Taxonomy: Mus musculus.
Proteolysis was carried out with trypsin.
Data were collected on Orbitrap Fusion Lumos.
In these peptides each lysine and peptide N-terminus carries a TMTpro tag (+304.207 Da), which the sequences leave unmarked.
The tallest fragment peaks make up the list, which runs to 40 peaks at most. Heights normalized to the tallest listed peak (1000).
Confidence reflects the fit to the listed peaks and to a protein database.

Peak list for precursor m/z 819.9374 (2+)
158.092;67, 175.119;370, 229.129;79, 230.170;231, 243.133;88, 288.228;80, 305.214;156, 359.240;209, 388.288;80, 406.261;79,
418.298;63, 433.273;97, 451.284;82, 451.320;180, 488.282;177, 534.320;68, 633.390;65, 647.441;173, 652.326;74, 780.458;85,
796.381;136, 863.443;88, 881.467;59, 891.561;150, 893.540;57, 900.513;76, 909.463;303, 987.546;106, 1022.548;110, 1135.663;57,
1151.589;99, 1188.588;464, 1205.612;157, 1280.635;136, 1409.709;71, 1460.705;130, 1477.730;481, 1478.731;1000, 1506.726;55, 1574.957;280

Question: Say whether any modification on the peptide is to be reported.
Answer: Yes. To report: dioxidation on W2.

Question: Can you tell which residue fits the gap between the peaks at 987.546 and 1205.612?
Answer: The residue matching the gap of 218.066 is tryptophan (W) with dioxidation, residue mass 218.069.

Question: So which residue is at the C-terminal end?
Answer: The residue is arginine (R).

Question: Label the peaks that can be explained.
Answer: y1-NH3 at 158.092 | y1 at 175.119 | y2-NH3 at 229.129 | internal LE at 243.133 | cleaved tag at 305.214 | y3 at 359.240 | a1 at 406.261 | y4 at 488.282 | b2 at 652.326 | b4 at 796.381 | a5 at 881.467 | y8 at 900.513 | b5 at 909.463 | y9 at 987.546 | b6 at 1022.548 | b7 at 1151.589 | y10-NH3 at 1188.588 | y10 at 1205.612 | b8 at 1280.635

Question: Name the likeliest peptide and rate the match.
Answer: EW(+31.99)SGLLEELAR
Chance of being right: 0.90
Runners-up: none

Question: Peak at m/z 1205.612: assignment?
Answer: The signal at m/z 1205.612 is annotated y10: the last 10 residues (WSGLLEELAR), charge 1+.

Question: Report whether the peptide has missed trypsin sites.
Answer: None were missed.

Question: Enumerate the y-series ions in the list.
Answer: y1, y3, y4, y8, y9 and y10.

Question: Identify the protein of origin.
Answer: ATP-dependent 6-phosphofructokinase, platelet type (Pfkp, Q9WUA3), residues 139 to 149.